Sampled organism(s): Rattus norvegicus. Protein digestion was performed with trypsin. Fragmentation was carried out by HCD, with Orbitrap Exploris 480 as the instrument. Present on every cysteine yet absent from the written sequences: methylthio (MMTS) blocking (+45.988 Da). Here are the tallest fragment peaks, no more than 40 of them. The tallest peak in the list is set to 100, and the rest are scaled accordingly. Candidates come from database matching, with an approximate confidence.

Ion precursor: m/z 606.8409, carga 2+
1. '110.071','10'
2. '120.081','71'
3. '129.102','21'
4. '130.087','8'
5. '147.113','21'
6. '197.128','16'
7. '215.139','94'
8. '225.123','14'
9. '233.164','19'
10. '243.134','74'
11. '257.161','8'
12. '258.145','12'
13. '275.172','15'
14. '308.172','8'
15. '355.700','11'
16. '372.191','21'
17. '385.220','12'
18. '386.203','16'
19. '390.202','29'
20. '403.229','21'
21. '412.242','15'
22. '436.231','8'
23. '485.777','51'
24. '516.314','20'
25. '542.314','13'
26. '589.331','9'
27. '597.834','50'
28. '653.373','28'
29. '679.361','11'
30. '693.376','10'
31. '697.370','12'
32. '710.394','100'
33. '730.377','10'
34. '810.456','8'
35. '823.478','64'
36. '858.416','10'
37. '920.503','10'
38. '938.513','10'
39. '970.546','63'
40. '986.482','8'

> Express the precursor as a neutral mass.
1211.667 Da. Working: subtract the proton mass 1.00728 from the m/z, then multiply by 2.

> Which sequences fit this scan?
ELFLGHIQQK
Certainty: confident, 99%
Close rivals: none

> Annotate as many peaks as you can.
147.113 y(1), 275.172 y(2), 403.229 y(3), 516.314 y(4), 653.373 y(5), 710.394 y(6), 355.700 y(6)++, 823.478 y(7), 412.242 y(7)++, 970.546 y(8), 485.777 y(8)++, 542.314 y(9)++, 243.134 b(2), 390.202 b(3), 697.370 b(6), 810.456 b(7), 938.513 b(8), 129.102 y(1)-H2O, 130.087 y(1)-NH3, 257.161 y(2)-H2O, 258.145 y(2)-NH3, 385.220 y(3)-H2O, 386.203 y(3)-NH3, 225.123 b(2)-H2O, 372.191 b(3)-H2O, 679.361 b(6)-H2O, 920.503 b(8)-H2O, 215.139 a(2), 597.834 parent-H2O++, 308.172 int(LGH), 436.231 int(GHIQ), 110.071 imm(H), 120.081 imm(F)